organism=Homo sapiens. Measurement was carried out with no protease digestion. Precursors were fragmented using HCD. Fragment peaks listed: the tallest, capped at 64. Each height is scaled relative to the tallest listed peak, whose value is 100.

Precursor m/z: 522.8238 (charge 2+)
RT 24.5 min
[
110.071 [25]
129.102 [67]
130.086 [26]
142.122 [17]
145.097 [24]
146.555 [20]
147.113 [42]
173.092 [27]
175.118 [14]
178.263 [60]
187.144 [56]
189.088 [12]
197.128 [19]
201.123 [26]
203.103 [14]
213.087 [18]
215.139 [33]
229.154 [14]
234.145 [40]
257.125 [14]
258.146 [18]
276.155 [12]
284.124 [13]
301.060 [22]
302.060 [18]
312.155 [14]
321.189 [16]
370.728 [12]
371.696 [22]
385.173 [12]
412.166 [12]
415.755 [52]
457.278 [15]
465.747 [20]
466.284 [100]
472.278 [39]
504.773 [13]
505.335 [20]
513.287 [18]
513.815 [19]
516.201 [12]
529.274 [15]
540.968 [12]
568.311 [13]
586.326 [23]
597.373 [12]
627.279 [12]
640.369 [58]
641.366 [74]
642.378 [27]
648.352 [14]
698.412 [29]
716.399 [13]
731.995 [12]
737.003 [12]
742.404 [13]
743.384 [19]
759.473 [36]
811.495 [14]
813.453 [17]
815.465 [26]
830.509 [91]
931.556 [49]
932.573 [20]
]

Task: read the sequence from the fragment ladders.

With a charge of 2+, the precursor at m/z 522.8238 amounts to 1043.633 Da as a neutral molecule.

y series, C-terminal residue first, counted from water plus a proton (19.018):
y1 147.113: +128.095 = K
y2 234.145: +87.032 = S
y? 759.473: +525.328 = an unread stretch
y? 830.509: +71.036 = A
y? 931.556: +101.047 = T
Going from the last y ion to the whole peptide (MH+): 113.08 = L/I

Starting from a proton (1.007), the b series reads from the N-terminus:
b2 215.139: +214.132 = a gap that could be L/I + T
b? 698.412: +483.273 = an unread stretch
b? 811.495: +113.083 = L/I
End of the b ladder to MH+ - H2O: 215.13 = a gap that could be K + S

From b 698.412, y 759.473 and the neutral mass: 412.24 = an unread stretch

That gives LTA<412.24>LSK; these steps do not settle the rest. Mass does not tell L from I, so L stands for either.

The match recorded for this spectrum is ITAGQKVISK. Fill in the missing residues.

412.24 = GQKV (calculated 412.243)
Peptide mass: 1043.634 Da (calculated).

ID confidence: 0.99
Interpreted peaks: 129.102 y1-H2O | 130.086 y1-NH3 | 147.113 y1 | 187.144 a2 | 197.128 b2-H2O | 215.139 b2 | 234.145 y2 | 257.125 internal AGQ | 415.755 y8++ | 457.278 y9-H2O++ | 466.284 y9++ | 513.815 precursor-H2O++ | 698.412 b7 | 759.473 y7 | 811.495 b8 | 830.509 y8 | 931.556 y9